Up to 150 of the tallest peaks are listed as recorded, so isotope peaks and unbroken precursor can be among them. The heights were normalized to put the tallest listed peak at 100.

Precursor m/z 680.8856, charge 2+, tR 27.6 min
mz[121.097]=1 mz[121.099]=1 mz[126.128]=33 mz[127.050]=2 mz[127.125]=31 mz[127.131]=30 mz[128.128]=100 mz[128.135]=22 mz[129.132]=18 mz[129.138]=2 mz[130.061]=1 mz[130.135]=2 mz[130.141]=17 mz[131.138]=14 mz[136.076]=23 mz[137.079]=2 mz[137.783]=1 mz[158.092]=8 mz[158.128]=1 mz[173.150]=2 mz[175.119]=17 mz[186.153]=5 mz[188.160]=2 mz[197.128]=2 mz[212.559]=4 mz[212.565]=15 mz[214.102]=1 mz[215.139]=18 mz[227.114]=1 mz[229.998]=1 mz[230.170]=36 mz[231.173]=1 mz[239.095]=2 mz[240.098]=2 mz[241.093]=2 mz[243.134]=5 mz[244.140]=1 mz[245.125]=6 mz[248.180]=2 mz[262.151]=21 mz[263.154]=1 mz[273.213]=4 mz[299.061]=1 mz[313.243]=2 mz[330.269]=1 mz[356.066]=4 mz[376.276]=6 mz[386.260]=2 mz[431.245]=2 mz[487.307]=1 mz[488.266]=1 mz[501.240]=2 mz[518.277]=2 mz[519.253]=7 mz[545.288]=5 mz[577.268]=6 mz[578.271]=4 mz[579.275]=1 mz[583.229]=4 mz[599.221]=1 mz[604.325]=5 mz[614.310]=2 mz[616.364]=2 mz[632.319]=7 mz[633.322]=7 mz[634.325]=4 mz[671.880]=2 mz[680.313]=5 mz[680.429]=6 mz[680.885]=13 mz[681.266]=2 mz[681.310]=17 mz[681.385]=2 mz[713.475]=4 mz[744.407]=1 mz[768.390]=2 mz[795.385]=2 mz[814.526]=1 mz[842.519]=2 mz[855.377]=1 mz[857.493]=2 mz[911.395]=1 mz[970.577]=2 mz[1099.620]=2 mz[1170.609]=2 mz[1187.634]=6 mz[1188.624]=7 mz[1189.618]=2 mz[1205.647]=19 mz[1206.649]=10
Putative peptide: EILK[TMT6plex]EQESR
Match confidence: 99%
PTMs: a TMT 6/10/11-plex tag on K4 | Formula: C55[13C]4H102N15[15N]O20 | Share of listed intensity explained: 65% | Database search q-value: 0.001 | Precursor neutral mass: 1359.757 Da | Order not fixed by the main ion series: L3-K4
Matched peaks: 175.119 y1; 262.151 y2; 519.253 y4; 616.364 y8^2; 243.134 b2; 713.475 b4; 842.519 b5; 970.577 b6; 1099.620 b7; 158.092 y1-NH3; 244.140 y2-H2O; 245.125 y2-NH3; 501.240 y4-H2O; 215.139 a2; 814.526 a5; 671.880 prec-H2O^2; 680.885 prec^2; 744.407 K[TMT6plex]EQE internal; 230.170 whole tag; 126.128 tag reporter; 127.125 tag reporter; 127.131 tag reporter; 128.128 tag reporter; 128.135 tag reporter; 129.132 tag reporter; 129.138 tag reporter; 130.135 tag reporter; 130.141 tag reporter; 131.138 tag reporter; 231.173 whole tag isotope; 263.154 y2 isotope; 681.385 prec^2 isotope

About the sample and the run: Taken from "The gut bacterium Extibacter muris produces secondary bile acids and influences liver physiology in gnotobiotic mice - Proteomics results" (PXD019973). The sample was obtained from Mus musculus. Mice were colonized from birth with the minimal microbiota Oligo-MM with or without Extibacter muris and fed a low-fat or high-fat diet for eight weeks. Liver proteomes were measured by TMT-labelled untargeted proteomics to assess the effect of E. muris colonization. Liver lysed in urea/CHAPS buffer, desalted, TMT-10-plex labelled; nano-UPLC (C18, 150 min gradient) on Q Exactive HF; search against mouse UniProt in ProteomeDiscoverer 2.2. Recorded for this sample: material: liver. Digestion of the proteins employed trypsin. Mass spectrometer: Q Exactive HF.